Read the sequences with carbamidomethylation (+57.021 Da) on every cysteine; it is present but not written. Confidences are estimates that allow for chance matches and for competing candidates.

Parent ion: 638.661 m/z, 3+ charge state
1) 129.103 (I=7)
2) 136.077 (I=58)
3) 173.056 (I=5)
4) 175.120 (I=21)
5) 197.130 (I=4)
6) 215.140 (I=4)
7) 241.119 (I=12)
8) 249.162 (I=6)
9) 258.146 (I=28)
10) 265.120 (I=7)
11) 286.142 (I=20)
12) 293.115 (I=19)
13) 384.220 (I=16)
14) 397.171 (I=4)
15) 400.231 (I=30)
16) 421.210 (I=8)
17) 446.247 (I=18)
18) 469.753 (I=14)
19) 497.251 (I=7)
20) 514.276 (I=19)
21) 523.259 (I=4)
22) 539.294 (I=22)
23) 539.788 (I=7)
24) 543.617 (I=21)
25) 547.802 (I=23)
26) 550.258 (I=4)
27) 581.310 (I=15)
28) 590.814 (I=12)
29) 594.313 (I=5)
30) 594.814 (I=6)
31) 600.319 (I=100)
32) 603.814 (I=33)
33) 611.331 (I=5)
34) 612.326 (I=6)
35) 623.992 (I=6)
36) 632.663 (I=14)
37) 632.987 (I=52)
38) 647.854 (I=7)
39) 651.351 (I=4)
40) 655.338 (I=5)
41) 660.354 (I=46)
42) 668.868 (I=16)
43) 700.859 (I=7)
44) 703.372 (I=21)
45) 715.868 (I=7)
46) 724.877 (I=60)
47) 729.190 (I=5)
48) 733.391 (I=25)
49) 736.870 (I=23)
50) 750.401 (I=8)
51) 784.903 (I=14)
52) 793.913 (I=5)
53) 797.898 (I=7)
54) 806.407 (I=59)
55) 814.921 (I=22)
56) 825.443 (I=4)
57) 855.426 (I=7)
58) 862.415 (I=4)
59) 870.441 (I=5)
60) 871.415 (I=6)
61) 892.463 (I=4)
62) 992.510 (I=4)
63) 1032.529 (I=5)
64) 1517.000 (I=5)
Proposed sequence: N(+0.98)GLYEIENGRPRNPAGR, very high, 99%
Modifications: deamidation on N1
Intensity explained: 75%
Backbone bonds with an ion: 12 of 16
Taxon: Homo sapiens
Stretches of unproven order: N8-R10, P11-R12, A15-G16
Ions assigned:
| m/z | ion |
|---|---|
| 175.120 | y1+ |
| 400.231 | y4+ |
| 514.276 | y5+ |
| 384.220 | y7++ |
| 547.802 | y10++ |
| 612.326 | y11++ |
| 668.868 | y12++ |
| 733.391 | y13++ |
| 814.921 | y14++ |
| 543.617 | y14+++ |
| 581.310 | y15+++ |
| 600.319 | y16+++ |
| 173.056 | b2+ |
| 286.142 | b3+ |
| 700.859 | b12++ |
| 806.407 | b14++ |
| 870.441 | b16++ |
| 497.251 | y5-NH3+ |
| 750.401 | y7-NH3+ |
| 539.294 | y10-NH3++ |
| 603.814 | y11-NH3++ |
| 660.354 | y12-NH3++ |
| 724.877 | y13-NH3++ |
| 797.898 | b14-NH3++ |
| 258.146 | a3+ |
| 632.663 | precursor-H2O+++ |
| 632.987 | precursor-NH3+++ |
| 265.120 | int YE-CO |
| 293.115 | int YE |
| 136.077 | Y immonium |

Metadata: Sample organism: Homo sapiens. Digestion was done with trypsin. Tandem mass spectra were obtained by HCD.